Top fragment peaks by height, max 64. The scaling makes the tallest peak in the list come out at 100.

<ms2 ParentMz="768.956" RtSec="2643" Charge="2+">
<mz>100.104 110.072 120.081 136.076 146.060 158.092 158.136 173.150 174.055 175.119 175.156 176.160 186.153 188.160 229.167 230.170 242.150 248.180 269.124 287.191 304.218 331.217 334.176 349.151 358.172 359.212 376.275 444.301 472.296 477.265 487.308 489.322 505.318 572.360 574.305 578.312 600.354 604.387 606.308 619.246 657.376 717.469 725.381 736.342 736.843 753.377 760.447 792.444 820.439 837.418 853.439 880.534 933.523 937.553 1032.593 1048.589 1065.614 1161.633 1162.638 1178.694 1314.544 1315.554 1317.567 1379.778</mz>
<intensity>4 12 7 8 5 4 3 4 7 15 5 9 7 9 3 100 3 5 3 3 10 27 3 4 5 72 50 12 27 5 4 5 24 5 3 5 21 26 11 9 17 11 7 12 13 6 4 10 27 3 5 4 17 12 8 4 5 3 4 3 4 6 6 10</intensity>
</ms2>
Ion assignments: [(136.08, "Y immonium"), (230.17, "cleaved tag"), (242.15, "int. IQ"), (331.22, "a1"), (334.18, "int. GYI"), (349.15, "int. QGY"), (359.21, "b1"), (376.28, "y1"), (444.30, "a2"), (472.30, "b2"), (487.31, "y2-H2O"), (505.32, "y2"), (572.36, "a3"), (600.35, "b3"), (604.39, "y3"), (657.38, "b4"), (717.47, "y4"), (760.45, "p-NH3++"), (792.44, "a5"), (820.44, "b5"), (880.53, "y5"), (933.52, "b6"), (937.55, "y6"), (1032.59, "b7"), (1048.59, "y7-NH3"), (1065.61, "y7"), (1161.63, "b8"), (1162.64, "b8 13C"), (1178.69, "y8")]
Rank 1: [+229.1629]-EIQGYIVEK[+229.1629] - very strong, 99%
Chemical formula: C65[13C]8H119N13[15N]2O20
Calculated monoisotopic mass: 1535.8965 Da
Matched intensity: 69%
Bonds covered: 8 of 8
Neutral mass: 1535.897 Da
Specificity: one end was not made by the enzyme

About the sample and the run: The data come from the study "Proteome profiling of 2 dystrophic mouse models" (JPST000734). The biological material was derived from Mus musculus. Conditions of this sample: strain: C57BL/6 background; material: tibialis anterior muscle; health: mixed: healthy and Duchenne muscular dystrophy models; multiplexed genotypes: wild type, mdx, mdx52 (3 mice each); fraction: IEF fraction 50. Proteolysis was carried out with trypsin. Tandem mass spectra were obtained on Q Exactive by means of HCD fragmentation.